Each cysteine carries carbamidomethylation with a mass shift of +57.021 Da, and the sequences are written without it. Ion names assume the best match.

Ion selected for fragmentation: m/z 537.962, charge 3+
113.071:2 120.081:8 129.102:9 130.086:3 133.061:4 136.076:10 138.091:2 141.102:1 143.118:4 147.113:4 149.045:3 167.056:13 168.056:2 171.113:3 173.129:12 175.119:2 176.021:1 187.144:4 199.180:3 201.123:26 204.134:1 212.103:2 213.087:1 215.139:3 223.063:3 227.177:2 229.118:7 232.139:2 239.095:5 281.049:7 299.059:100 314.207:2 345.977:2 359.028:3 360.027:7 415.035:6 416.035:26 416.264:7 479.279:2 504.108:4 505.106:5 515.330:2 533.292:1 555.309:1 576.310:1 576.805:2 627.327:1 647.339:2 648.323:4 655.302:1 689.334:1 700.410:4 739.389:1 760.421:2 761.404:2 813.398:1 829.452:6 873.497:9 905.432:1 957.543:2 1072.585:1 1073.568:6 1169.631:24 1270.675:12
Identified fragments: {"y1 +R": 175.119, "y2 +G": 232.139, "y4 +AL": 416.264, "y5 +V": 515.330, "y7 +NA": 700.410, "y8 +E": 829.452, "y9 +K": 957.543, "y9++": 479.279, "y10 +D": 1072.585, "y11 +P": 1169.631, "y12 +T": 1270.675, "b2 +DI": 229.118, "y11-H2O++": 576.310, "y11-NH3++": 576.805, "y12-NH3++": 627.327, "a2": 201.123, "a3": 314.207, "int. PDKENA": 655.302}
Proposed peptide: DIITPDKENAVALGR [0.99]
Calculated mass: 1610.8628 Da; Backbone bonds with an ion: 11 of 14; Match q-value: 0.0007; Observed mass: 1610.864 Da; Stretches of unproven order: D1-I2, N9-A10, A12-L13

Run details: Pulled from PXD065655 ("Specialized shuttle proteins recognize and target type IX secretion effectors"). Origin (species): Flavobacterium johnsoniae. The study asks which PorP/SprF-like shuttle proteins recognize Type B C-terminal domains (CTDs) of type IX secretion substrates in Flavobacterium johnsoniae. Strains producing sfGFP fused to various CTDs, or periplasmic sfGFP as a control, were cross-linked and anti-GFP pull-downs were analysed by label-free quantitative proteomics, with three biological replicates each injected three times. Experimental condition: strain: CJ1827 (streptomycin-resistant derivative of ATCC 17061); material: cell lysate; medium: Casitone Yeast Extract (CYE); extract: anti-GFP co-immunoprecipitation after DSSO cross-linking. The digestion used trypsin. Spectra from Q Exactive Plus. The software merged each recognised isotope cluster into one peak at charge 1.